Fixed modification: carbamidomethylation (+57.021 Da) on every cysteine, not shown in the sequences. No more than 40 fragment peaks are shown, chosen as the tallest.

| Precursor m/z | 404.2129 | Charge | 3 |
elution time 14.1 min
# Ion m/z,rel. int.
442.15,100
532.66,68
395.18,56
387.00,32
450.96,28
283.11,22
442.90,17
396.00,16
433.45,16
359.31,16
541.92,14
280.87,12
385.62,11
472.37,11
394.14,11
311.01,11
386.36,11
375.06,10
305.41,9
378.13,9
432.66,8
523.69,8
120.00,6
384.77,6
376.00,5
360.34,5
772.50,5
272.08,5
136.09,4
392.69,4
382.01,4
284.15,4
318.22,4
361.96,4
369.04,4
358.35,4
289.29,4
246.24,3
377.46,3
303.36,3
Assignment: FYQPDKERK
Confidence: almost certain
Modified residues: none
Formula: C55H83N15O16
Calculated monoisotopic mass: 1209.6142 Da
Cleavages seen: 4 of 8
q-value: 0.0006
Peak labels: 303.36 y2; 280.87 y4^2+; 772.50 y6; 387.00 y6^2+; 450.96 y7^2+; 311.01 b2; 283.11 a2; 532.66 b8^2+ or y8^2+; 136.09 immonium Y

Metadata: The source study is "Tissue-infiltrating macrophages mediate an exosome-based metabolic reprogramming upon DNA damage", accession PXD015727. The biological source of the sample is Mus musculus. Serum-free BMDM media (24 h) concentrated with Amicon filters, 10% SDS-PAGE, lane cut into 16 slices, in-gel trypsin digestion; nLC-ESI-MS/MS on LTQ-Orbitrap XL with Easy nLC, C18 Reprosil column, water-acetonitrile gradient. The sample: run type: fraction series; material: bone marrow-derived macrophage conditioned medium; medium: serum-free medium; time: 24 hours culture; extract: SDS-PAGE gel slices, in-gel trypsin digest. Enzymatic digestion was performed using trypsin. Fragment m/z values are accurate only to about 0.5.